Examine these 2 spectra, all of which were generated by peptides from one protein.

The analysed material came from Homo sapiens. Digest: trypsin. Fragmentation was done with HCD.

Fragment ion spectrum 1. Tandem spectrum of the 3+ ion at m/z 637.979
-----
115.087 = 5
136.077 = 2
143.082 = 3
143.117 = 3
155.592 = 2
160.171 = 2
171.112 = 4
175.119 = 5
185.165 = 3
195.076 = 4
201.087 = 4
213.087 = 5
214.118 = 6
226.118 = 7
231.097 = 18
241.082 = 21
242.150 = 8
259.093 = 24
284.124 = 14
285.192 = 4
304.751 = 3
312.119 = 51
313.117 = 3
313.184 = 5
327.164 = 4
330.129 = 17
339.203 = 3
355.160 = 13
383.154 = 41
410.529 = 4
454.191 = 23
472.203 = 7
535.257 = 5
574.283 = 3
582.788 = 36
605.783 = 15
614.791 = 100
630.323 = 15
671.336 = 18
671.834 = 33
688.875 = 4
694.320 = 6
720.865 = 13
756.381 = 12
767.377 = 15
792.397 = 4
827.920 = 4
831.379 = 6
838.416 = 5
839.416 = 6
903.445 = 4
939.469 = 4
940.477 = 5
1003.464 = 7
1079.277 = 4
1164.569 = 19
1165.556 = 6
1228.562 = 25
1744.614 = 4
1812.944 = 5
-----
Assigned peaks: 175.119 -> y1; 694.320 -> y6; 831.379 -> y7; 1003.464 -> y9; 1228.562 -> y11; 614.791 -> y11^2; 671.336 -> y12^2; 720.865 -> y13^2; 756.381 -> y14^2; 259.093 -> b2; 330.129 -> b3; 472.203 -> b5; 630.323 -> y6-CH4SO; 767.377 -> y7-CH4SO; 838.416 -> y8-CH4SO; 939.469 -> y9-CH4SO; 1164.569 -> y11-CH4SO; 582.788 -> y11-CH4SO^2; 605.783 -> y11-H2O^2; 241.082 -> b2-H2O; 312.119 -> b3-H2O; 383.154 -> b4-H2O; 454.191 -> b5-H2O; 231.097 -> a2; 115.087 -> int AA-CO; 143.082 -> int AA; 143.117 -> int AV-CO; 171.112 -> int AV; 201.087 -> int EA; 214.118 -> int AAA; 226.118 -> int PQ; 242.150 -> int AAV; 327.164 -> int PQT; 339.203 -> int LPQ
Proposed sequence: EEAAAVLPQTAHSTSPM[Oxidation]R
Match probability: 99%
Alternatives: -

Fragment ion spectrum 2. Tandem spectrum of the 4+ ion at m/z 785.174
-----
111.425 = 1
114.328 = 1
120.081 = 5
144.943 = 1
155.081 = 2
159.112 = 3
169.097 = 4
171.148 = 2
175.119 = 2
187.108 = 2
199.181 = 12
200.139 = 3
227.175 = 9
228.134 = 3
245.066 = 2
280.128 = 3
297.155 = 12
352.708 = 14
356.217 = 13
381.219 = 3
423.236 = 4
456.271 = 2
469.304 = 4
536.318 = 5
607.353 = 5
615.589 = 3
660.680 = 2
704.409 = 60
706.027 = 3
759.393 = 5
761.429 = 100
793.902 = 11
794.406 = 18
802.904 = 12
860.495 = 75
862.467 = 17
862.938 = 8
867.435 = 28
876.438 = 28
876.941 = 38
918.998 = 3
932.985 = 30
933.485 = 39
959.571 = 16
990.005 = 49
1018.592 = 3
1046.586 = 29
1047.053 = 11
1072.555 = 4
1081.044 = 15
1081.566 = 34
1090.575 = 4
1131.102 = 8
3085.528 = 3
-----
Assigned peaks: 175.119 -> y1; 423.236 -> y3; 536.318 -> y4; 607.353 -> y5; 704.409 -> y6; 352.708 -> y6^2; 761.429 -> y7; 381.219 -> y7^2; 860.495 -> y8; 959.571 -> y9; 1046.586 -> y10; 227.175 -> b2; 356.217 -> b3; 469.304 -> b4; 1018.592 -> b9; 759.393 -> b14^2; 802.904 -> b15^2; 876.438 -> b16^2; 932.985 -> b17^2; 990.005 -> b18^2; 793.902 -> b15-H2O^2; 867.435 -> b16-H2O^2; 1081.044 -> b20-H2O^2; 1081.566 -> b20-NH3^2; 199.181 -> a2; 155.081 -> int GP; 159.112 -> int SV-CO; 169.097 -> int PA; 187.108 -> int SV; 200.139 -> int IN-CO; 228.134 -> int IN; 120.081 -> imm F; 794.406 -> b15-H2O^2 iso1; 876.941 -> b16^2 iso1; 933.485 -> b17^2 iso1
Proposed sequence: LLEILAEHVHMSSGSFINISVVGPALTFR
Match probability: 99%
Alternatives: -

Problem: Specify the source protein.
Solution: Receptor-type tyrosine-protein phosphatase-like N (PTPRN, Q16849).

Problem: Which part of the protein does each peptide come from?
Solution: LLEILAEHVHMSSGSFINISVVGPALTFR (489-517), EEAAAVLPQTAHSTSPMR (558-575).

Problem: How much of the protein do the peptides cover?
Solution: 47 of its 979 residues (5%).